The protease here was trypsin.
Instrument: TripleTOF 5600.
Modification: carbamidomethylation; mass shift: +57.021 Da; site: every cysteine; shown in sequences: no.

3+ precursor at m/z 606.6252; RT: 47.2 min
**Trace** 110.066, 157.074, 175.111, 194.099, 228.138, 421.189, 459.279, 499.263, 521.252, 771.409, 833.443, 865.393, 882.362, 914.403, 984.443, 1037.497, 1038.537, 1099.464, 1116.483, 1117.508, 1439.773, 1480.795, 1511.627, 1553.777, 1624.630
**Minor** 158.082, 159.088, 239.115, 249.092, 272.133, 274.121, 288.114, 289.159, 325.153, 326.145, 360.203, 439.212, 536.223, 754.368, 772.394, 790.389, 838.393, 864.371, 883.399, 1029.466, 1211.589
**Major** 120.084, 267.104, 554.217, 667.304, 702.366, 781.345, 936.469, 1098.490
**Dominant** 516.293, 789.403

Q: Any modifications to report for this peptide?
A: No, none.

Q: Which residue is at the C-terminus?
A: That is arginine (R).

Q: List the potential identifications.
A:
#1 HETADINTFSWGVANR (high)

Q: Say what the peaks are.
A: F immonium (120.084) | a2 (239.115) | b2 (267.104) | y2-NH3 (272.133) | y2 (289.159) | b6-H2O^2+ (325.153) | y3 (360.203) | b4-H2O (421.189) | y5-NH3 (499.263) | y5 (516.293) | b5 (554.217) | b6 (667.304) | y6 (702.366) | b7 (781.345) | y7 (789.403) | b8-H2O (864.371) | y8 (936.469) | b9 (1029.466) | y9 (1037.497) | b10-H2O (1098.490) | b10-NH3 (1099.464) | b10 (1116.483)

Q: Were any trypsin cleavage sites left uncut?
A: Zero.

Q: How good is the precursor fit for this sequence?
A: The theoretical m/z is 606.6237, which gives an error of +2.5 ppm.

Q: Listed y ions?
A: y2, y3, y5, y6, y7, y8 and y9.